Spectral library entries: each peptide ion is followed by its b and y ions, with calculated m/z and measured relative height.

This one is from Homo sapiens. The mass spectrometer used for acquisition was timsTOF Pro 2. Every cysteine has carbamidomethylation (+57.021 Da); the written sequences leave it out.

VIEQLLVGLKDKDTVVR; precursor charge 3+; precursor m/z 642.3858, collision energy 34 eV
717.425 -> 0.74 y6,
728.448 -> 0.76 y13++,
792.478 -> 0.76 y14++,
832.452 -> 1.00 y7,
856.999 -> 0.95 y15++,
913.541 -> 0.73 y16++,
960.547 -> 0.23 y8,
1229.721 -> 0.46 y11,
1342.805 -> 0.92 y12

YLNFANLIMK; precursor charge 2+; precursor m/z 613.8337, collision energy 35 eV
278.153 -> 1.00 y2,
609.303 -> 0.19 b5,
689.401 -> 0.75 y6,
836.470 -> 0.69 y7,
950.513 -> 0.68 y8,
1063.597 -> 0.21 y9

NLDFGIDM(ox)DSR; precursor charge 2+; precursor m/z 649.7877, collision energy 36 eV
228.134 -> 0.68 b2,
343.161 -> 0.64 b3,
490.230 -> 0.84 b4,
524.213 -> 0.31 y4,
639.240 -> 0.84 y5,
752.324 -> 1.00 y6,
809.346 -> 0.27 y7,
956.414 -> 0.49 y8,
1071.441 -> 0.51 y9,
1184.525 -> 0.52 y10

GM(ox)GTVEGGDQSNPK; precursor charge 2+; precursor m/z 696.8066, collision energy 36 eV
462.202 -> 1.00 b5,
591.244 -> 0.52 b6,
688.326 -> 0.75 y6,
802.369 -> 0.60 y8,
931.412 -> 0.43 y9,
1030.480 -> 0.85 y10,
1188.549 -> 0.52 y12

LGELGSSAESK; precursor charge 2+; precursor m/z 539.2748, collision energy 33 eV
234.145 -> 0.45 y2,
363.187 -> 0.45 y3,
413.239 -> 0.36 b4,
434.225 -> 0.89 y4,
521.257 -> 0.30 y5,
608.289 -> 0.58 y6,
665.310 -> 0.67 y7,
778.394 -> 0.64 y8,
844.405 -> 0.23 b9,
907.437 -> 0.69 y9,
931.437 -> 0.44 b10,
964.458 -> 1.00 y10

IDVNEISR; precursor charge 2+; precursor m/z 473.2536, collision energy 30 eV
229.118 -> 0.50 b2,
262.151 -> 0.59 y2,
375.235 -> 0.35 y3,
442.230 -> 0.32 b4,
504.278 -> 0.31 y4,
618.321 -> 1.00 y5,
717.389 -> 0.52 y6,
771.388 -> 0.43 b7,
832.416 -> 0.65 y7

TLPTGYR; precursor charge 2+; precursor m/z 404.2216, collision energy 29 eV
215.139 -> 0.80 b2,
338.182 -> 1.00 y2,
496.251 -> 0.60 y4,
593.304 -> 0.66 y5,
633.324 -> 0.25 b6

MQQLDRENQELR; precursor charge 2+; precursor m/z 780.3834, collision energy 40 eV
388.165 -> 0.72 b3,
545.304 -> 0.57 y4,
772.377 -> 1.00 b6,
944.491 -> 0.66 y7,
1143.521 -> 0.44 b9,
1272.564 -> 0.60 b10,
1385.648 -> 0.72 b11